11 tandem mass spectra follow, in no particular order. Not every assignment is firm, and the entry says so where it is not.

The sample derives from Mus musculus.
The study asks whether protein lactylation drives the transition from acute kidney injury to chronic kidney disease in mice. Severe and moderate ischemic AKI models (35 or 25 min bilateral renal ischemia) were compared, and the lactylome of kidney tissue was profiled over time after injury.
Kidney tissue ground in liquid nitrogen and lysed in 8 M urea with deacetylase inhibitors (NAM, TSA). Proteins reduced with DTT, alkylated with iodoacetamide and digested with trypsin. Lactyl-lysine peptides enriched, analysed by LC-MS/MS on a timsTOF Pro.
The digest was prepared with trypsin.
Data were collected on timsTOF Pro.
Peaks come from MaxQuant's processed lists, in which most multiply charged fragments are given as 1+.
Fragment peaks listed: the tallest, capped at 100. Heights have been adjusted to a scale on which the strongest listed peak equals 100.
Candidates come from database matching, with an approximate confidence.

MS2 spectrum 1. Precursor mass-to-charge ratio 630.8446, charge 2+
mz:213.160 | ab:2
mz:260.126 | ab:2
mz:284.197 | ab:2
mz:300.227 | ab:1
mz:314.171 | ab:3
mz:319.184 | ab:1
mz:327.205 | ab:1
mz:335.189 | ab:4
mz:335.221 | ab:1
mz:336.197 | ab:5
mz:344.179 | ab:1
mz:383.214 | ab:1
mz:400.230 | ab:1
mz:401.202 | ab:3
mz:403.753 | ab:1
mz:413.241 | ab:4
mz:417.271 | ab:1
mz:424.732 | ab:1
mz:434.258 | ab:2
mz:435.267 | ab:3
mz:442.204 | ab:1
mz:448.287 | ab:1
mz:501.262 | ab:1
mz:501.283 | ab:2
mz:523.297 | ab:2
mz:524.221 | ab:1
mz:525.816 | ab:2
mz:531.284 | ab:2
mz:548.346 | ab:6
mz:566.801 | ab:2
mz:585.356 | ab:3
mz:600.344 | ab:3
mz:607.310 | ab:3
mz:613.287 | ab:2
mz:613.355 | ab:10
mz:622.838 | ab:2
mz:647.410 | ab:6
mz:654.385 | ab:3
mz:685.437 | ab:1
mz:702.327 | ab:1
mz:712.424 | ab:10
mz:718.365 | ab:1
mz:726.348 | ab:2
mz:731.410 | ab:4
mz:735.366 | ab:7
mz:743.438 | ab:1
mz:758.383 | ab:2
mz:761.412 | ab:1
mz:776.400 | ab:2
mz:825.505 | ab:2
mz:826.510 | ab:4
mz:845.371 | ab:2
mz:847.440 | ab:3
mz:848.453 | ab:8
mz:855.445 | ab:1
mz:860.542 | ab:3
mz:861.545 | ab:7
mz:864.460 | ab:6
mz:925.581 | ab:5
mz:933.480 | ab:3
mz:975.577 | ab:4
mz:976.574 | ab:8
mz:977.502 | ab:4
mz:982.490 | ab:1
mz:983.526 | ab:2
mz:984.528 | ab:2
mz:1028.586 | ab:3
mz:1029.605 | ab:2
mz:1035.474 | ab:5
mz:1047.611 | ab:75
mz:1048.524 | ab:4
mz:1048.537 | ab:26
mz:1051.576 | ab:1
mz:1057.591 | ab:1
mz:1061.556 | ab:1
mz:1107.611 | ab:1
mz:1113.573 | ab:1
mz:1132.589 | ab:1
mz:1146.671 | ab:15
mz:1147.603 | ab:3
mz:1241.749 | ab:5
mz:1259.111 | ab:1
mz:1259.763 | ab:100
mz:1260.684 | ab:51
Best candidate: IVAELQDK[hydroxyisobutyryl]MK [very low]; else IVAELQDKMK[hydroxyisobutyryl] [very low]
The doubt is over which residue is modified.
Fragment matches (first sequence): y4+ 607.31; y5+ +Q 735.37; y6+ +L 848.45; y6++ 424.73; y7+ +E 977.50; y8+ +A 1048.54; y9+ +V 1147.60; b2+ +IV 213.16; b3+ +A 284.20; b4+ +E 413.24; b6+ +LQ 654.39; b8+ +DK[hydroxyisobutyryl] 983.53; parent+ 1260.68

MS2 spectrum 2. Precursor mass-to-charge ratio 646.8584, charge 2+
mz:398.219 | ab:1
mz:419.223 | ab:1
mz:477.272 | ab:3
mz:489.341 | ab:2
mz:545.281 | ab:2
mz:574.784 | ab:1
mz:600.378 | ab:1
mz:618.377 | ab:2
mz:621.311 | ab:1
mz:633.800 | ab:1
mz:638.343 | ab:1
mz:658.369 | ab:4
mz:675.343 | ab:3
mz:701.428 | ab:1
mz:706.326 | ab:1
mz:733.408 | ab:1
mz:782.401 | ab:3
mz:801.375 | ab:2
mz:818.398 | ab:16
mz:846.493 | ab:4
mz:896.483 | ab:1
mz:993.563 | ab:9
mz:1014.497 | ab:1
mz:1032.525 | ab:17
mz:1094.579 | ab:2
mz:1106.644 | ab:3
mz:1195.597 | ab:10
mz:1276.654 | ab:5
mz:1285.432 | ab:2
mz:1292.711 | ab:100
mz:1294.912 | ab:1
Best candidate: GEIFLDEKK[hydroxyisobutyryl]K [very low]; else GEIFLDEK[hydroxyisobutyryl]KK [very low]
The doubt is over which residue is modified.
Fragment matches (first sequence): y3+ +KK[hydroxyisobutyryl]K 489.34; y4+ +E 618.38; y5+ +D 733.41; y6+ +L 846.49; y7+ +F 993.56; y8+ +I 1106.64; y4-H2O+ 600.38; parent-NH3++ 638.34; parent+ 1292.71

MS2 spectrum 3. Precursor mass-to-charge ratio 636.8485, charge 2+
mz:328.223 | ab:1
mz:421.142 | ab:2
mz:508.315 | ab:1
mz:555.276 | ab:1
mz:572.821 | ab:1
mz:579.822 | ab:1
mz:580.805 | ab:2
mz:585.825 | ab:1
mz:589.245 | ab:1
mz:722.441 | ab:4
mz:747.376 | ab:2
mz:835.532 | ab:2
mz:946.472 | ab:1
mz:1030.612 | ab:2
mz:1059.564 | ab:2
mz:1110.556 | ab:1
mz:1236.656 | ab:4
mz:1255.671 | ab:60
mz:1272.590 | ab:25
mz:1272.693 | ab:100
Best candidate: QDGHIK[hydroxyisobutyryl]FLTK [low]
Fragment matches: y4+ 508.32; y5+ +K[hydroxyisobutyryl] 722.44; y6+ +I 835.53; y9++ +DGH 572.82; b4-NH3+ 421.14; b6-H2O+ 747.38; b9-NH3++ 555.28; parent+ 1272.69

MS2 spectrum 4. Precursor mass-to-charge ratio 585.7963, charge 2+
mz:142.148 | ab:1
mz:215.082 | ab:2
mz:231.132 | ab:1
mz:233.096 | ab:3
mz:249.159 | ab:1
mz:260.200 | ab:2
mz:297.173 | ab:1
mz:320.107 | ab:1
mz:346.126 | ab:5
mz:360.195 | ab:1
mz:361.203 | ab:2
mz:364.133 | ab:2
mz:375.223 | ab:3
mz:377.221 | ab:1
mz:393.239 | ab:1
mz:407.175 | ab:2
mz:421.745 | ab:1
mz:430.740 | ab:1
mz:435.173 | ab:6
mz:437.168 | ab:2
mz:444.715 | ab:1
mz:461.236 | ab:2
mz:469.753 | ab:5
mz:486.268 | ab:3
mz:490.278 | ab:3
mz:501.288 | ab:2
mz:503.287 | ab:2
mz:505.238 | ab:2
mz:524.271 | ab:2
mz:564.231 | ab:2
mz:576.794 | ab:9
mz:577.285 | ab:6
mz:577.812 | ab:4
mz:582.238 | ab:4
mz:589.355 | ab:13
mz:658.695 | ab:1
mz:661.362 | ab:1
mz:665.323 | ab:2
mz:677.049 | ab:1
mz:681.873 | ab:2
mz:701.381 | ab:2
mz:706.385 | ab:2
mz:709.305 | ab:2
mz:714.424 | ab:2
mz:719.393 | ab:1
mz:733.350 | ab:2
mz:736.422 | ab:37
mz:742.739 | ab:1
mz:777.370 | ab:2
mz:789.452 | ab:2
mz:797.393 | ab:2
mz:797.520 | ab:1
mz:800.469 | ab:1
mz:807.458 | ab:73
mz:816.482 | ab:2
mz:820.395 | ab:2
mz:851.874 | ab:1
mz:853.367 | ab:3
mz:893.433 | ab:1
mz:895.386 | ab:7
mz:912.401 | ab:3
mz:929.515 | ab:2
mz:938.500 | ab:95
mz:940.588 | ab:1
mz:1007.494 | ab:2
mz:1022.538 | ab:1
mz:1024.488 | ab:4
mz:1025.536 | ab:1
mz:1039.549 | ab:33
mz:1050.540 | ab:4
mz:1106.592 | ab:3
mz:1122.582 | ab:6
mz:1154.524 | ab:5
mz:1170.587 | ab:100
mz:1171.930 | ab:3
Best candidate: MTMAFK[hydroxyisobutyryl]DLK [high]
Matched intensity: 80%
Fragment matches: y2+ +LK 260.20; y3+ +D 375.22; y4+ +K[hydroxyisobutyryl] 589.36; y5+ +F 736.42; y6+ +A 807.46; y7+ +M 938.50; y7++ 469.75; y8+ +T 1039.55; b2+ +MT 233.10; b3+ +M 364.13; b4+ +A 435.17; b5+ +F 582.24; b8+ +K[hydroxyisobutyryl]DL 1024.49; y5-NH3+ 719.39; y6-H2O+ 789.45; y7-NH3++ 461.24; b2-H2O+ 215.08; b3-H2O+ 346.13; b5-H2O+ 564.23; a4+ 407.18; parent-H2O++ 576.79; parent-NH3++ 577.29; parent+ 1170.59

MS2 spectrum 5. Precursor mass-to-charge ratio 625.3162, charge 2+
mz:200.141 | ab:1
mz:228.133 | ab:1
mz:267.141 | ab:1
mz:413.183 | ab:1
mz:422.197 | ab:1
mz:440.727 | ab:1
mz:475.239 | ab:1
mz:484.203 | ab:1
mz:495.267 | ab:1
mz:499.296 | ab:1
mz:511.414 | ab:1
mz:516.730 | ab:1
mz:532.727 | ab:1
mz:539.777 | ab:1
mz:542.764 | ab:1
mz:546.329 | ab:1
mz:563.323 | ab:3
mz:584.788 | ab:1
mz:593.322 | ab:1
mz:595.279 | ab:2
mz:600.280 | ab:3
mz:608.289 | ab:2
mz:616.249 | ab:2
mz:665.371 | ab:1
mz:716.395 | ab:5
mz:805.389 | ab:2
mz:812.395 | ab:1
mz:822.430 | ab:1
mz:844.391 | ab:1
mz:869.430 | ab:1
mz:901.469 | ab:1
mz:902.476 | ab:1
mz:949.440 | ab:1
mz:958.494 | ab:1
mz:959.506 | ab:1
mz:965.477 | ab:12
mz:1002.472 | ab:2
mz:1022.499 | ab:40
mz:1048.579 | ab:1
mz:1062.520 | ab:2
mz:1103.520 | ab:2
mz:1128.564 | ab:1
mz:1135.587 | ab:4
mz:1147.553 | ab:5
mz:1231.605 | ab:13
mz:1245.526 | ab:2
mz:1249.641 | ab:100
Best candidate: NLGPGM[Oxidation]TK[hydroxyisobutyryl]MAK [moderate]; else NLGPGM[Oxidation]TKMAK[hydroxyisobutyryl] [very low]
The doubt is over which residue is modified.
Fragment matches (first sequence): y4+ 563.32; y8+ 965.48; y9+ +G 1022.50; y10+ +L 1135.59; b2+ +NL 228.13; b10+ 1103.52; y9-CH4SO+ 958.49; a2+ 200.14; y9-CH4SO+ isotope 959.51

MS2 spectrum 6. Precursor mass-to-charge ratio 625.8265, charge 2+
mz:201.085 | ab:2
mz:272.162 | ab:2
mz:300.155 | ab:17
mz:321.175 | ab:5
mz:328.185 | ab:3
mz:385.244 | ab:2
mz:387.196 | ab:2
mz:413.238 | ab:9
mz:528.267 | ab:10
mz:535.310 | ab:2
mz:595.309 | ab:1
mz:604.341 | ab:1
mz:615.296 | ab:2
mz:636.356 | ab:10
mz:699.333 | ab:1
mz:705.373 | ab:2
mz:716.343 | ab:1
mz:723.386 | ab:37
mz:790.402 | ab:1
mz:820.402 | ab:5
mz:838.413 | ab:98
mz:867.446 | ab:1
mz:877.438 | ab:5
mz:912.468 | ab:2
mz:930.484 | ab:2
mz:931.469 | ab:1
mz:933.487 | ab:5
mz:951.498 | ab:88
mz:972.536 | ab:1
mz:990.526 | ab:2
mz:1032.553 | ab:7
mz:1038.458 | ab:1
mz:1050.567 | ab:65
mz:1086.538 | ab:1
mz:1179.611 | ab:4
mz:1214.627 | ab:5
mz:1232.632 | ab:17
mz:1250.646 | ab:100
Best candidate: AEVLDSTK[hydroxyisobutyryl]SSK [high]
Matched intensity: 92%
Fragment matches: y3+ +SSK 321.18; y4+ +K[hydroxyisobutyryl] 535.31; y5+ +T 636.36; y6+ +S 723.39; y7+ +D 838.41; y8+ +L 951.50; y9+ +V 1050.57; y10+ +E 1179.61; b2+ +AE 201.09; b3+ +V 300.16; b4+ +L 413.24; b5+ +D 528.27; b6+ +S 615.30; b7+ +T 716.34; b8+ +K[hydroxyisobutyryl] 930.48; y6-H2O+ 705.37; y7-H2O+ 820.40; y8-H2O+ 933.49; y9-H2O+ 1032.55; b8-H2O+ 912.47; b10-H2O+ 1086.54; a3+ 272.16; a4+ 385.24; parent+ 1250.65; int VLD 328.19

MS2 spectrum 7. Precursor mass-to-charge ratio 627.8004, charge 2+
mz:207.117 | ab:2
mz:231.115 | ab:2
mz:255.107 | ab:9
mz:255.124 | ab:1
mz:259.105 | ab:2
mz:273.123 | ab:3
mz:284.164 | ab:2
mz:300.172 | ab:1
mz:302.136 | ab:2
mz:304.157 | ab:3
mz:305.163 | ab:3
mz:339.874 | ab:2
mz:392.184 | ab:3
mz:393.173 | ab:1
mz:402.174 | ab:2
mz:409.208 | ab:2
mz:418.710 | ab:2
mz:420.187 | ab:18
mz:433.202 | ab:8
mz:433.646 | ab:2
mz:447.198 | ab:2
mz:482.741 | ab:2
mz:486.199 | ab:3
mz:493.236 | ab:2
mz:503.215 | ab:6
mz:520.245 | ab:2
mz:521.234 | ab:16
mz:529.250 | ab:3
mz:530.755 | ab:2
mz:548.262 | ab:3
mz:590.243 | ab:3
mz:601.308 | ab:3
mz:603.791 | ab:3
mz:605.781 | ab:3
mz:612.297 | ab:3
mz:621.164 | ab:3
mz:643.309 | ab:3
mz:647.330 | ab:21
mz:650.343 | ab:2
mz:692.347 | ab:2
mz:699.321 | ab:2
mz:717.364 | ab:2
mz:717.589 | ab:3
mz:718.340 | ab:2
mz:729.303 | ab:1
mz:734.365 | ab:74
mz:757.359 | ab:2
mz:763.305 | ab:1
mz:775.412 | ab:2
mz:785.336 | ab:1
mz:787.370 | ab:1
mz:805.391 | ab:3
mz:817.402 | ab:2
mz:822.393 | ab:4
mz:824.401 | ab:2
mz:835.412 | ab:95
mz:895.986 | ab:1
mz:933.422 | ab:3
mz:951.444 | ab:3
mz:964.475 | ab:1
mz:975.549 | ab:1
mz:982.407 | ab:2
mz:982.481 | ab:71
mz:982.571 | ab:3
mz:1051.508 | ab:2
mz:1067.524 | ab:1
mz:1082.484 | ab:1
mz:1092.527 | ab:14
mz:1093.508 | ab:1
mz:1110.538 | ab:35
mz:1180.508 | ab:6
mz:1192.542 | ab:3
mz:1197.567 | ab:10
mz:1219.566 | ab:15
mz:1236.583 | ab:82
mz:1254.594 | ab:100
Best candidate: GSQFTSK[hydroxyisobutyryl]EER [high]
Matched intensity: 70%
Fragment matches: y2+ +ER 304.16; y3+ +E 433.20; y4+ +K[hydroxyisobutyryl] 647.33; y5+ +S 734.37; y6+ +T 835.41; y7+ +F 982.48; y8+ +Q 1110.54; y9+ +S 1197.57; b4+ 420.19; b5+ +T 521.23; b7+ +SK[hydroxyisobutyryl] 822.39; b8+ +E 951.44; y6-H2O+ 817.40; y6-H2O++ 409.21; y7-H2O+ 964.48; y7-H2O++ 482.74; y8-H2O+ 1092.53; y8-NH3+ 1093.51; b3-H2O+ 255.11; b4-H2O+ 402.17; b8-H2O+ 933.42; a5+ 493.24; parent+ 1254.59

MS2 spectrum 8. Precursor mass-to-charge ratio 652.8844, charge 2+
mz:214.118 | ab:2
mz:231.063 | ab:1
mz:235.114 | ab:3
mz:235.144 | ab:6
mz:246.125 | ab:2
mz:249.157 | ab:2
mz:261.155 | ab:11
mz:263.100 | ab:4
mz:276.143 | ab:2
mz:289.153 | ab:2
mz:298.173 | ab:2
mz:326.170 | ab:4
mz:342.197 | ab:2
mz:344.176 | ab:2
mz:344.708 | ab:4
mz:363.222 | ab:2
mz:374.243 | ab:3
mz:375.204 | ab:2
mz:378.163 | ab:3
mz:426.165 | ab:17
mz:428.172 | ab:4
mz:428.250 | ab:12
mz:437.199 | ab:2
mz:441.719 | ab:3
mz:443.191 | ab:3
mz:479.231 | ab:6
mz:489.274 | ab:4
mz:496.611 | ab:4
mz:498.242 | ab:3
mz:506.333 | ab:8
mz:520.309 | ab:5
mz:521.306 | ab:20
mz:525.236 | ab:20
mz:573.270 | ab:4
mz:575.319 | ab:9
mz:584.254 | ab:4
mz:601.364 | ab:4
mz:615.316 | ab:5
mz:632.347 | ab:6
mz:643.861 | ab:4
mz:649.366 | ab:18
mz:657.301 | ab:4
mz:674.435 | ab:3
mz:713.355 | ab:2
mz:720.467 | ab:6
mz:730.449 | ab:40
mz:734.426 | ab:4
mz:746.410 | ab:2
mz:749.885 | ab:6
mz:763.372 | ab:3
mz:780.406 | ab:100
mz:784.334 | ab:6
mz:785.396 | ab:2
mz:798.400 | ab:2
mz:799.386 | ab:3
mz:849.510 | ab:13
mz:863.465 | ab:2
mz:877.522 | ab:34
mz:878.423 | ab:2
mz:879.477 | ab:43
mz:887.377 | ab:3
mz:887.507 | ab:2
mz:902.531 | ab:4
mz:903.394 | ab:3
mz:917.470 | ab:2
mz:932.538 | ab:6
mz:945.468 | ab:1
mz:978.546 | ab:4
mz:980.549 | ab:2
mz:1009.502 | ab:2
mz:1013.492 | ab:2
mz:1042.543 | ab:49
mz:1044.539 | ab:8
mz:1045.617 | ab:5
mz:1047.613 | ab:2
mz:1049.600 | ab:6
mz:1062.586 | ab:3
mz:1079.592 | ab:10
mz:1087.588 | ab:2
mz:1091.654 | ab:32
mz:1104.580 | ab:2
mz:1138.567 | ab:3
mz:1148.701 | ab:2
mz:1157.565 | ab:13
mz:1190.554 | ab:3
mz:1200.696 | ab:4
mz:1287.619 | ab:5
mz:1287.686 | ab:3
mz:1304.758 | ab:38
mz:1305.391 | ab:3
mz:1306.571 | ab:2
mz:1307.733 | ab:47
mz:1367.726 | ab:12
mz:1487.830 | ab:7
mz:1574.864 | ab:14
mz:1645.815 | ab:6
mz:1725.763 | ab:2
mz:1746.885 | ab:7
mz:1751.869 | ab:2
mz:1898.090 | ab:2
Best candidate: NVK[hydroxyisobutyryl]FPLPIYK [very low]
Fragment matches: y4+ 520.31; y6+ +PL 730.45; y7+ +F 877.52; y8+ +K[hydroxyisobutyryl] 1091.65; b2+ +NV 214.12; b3+ +K[hydroxyisobutyryl] 428.25; b4+ +F 575.32; parent+ 1304.76

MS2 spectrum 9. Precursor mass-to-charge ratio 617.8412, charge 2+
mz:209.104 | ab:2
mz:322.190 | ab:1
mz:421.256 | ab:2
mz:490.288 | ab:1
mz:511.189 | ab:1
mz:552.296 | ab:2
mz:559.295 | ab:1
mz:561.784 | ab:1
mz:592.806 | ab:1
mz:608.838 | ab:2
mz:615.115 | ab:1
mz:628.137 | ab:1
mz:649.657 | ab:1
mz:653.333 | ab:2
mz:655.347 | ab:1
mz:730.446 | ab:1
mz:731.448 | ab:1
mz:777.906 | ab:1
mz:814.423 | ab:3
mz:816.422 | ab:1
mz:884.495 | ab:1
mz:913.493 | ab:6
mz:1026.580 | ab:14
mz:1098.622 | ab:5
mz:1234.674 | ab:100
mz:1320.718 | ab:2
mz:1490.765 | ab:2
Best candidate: HALVMTFLFR [very high]
Matched intensity: 84%
Peptide ends: one end was not made by the enzyme
Fragment matches: y6+ 814.42; y8+ +LV 1026.58; b2+ +HA 209.10; b3+ +L 322.19; b4+ +V 421.26; b5+ +M 552.30; b6+ +T 653.33; b8+ +FL 913.49; parent-H2O++ 608.84; parent+ 1234.67

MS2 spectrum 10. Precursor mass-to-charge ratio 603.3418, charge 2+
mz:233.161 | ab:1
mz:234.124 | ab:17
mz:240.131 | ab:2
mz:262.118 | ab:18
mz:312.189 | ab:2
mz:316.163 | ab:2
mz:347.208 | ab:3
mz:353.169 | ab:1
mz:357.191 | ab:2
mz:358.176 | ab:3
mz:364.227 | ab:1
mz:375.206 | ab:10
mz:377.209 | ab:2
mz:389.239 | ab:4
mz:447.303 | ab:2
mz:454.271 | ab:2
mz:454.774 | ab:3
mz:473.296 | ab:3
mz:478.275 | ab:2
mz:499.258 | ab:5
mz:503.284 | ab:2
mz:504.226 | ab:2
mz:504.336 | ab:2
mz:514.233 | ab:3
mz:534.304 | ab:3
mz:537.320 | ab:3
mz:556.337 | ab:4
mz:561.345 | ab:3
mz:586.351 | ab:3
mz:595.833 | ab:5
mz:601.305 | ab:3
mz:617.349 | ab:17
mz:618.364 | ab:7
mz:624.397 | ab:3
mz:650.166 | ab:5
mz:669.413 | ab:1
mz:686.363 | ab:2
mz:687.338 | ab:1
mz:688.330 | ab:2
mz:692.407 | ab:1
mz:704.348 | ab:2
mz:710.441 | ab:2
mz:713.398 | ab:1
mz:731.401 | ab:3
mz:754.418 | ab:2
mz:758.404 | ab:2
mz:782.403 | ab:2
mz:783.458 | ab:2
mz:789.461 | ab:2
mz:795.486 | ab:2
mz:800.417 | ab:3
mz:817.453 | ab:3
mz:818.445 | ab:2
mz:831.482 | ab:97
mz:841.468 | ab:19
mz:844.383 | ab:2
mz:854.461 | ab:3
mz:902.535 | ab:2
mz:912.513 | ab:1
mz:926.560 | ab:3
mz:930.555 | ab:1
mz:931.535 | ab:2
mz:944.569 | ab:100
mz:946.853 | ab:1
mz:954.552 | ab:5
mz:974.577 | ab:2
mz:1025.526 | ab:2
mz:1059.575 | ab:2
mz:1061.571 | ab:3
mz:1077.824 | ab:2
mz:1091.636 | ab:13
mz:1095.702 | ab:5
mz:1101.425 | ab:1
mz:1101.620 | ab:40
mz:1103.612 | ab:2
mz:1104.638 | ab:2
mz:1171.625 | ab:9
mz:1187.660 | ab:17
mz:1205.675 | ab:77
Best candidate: NFLK[hydroxyisobutyryl]DLLEK [high]
Matched intensity: 64%
Fragment matches: y3+ +LEK 389.24; y5+ +DL 617.35; y6+ +K[hydroxyisobutyryl] 831.48; y7+ +L 944.57; y8+ +F 1091.64; b2+ +NF 262.12; b3+ +L 375.21; b5+ +K[hydroxyisobutyryl]D 704.35; b6+ +L 817.45; b8+ +LE 1059.58; y7-H2O+ 926.56; y8-H2O++ 537.32; b3-H2O+ 357.19; b3-NH3+ 358.18; b5-H2O+ 686.36; b5-NH3+ 687.34; b6-NH3+ 800.42; b7-H2O+ 912.51; a2+ 234.12; a3+ 347.21; parent+ 1205.68; int LK[hydroxyisobutyryl]DL 556.34

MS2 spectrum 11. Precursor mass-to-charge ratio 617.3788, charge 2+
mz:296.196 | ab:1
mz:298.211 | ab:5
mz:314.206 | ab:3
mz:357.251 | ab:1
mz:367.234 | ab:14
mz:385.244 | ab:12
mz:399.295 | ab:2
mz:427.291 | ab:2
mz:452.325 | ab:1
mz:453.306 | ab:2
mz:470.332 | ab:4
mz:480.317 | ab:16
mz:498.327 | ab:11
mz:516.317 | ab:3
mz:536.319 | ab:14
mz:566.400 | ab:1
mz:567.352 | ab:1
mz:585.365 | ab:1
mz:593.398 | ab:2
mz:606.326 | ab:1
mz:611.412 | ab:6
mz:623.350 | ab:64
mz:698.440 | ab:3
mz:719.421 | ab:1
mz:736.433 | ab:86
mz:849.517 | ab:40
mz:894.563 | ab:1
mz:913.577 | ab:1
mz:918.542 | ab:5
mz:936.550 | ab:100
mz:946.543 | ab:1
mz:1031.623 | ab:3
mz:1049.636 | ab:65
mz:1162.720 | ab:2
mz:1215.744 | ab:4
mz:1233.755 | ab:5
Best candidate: AIISLLSK[hydroxyisobutyryl]FR [high]
Matched intensity: 97%
Fragment matches: y3+ +K[hydroxyisobutyryl]FR 536.32; y4+ +S 623.35; y5+ +L 736.43; y6+ +L 849.52; y7+ +S 936.55; y8+ +I 1049.64; y9+ +I 1162.72; b3+ +AII 298.21; b4+ +S 385.24; b5+ +L 498.33; b6+ +L 611.41; b7+ +S 698.44; y4-NH3+ 606.33; y7-H2O+ 918.54; y8-H2O+ 1031.62; y8-H2O++ 516.32; b4-H2O+ 367.23; b5-H2O+ 480.32; b6-H2O+ 593.40; b8-H2O+ 894.56; a4+ 357.25; a5+ 470.33; parent+ 1233.76; int IIS-H2O 296.20; int IIS 314.21; int IISL 427.29